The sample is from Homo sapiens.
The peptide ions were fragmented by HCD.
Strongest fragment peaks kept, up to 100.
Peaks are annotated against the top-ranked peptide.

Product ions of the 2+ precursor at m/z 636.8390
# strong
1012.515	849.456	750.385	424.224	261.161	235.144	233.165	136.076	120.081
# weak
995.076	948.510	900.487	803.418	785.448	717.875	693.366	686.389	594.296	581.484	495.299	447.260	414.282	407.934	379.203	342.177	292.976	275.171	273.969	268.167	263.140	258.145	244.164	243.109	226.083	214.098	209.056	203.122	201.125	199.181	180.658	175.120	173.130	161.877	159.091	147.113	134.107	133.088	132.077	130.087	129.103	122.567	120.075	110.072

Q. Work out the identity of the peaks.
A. y1 +K 147.11, y2 +Q 275.17, y4 +TA 447.26, y5 +M[Oxidation] 594.30, y6 +V 693.37, y7 +G 750.39, y8 +V 849.46, y9 +Y 1012.52, b2 +FL 261.16, b3 +Y 424.22, y1-H2O 129.10, y1-NH3 130.09, y2-NH3 258.15, y7-CH4SO 686.39, a2 233.17, YV-CO internal 235.14, YV internal 263.14, imm(F) 120.08, imm(Y) 136.08

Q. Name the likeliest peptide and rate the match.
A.
- FLYVGVM[Oxidation]TAQK | 99%

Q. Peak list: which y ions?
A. y1, y2, y4, y5, y6, y7, y8 and y9.

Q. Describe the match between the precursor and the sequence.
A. Calculation gives m/z 636.8365, hence an error of +4.0 ppm.

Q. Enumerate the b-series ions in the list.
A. b2 and b3.

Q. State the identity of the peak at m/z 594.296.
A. m/z: 594.296 | Ion: y5 | Description: the last 5 residues (MTAQK), charge 1+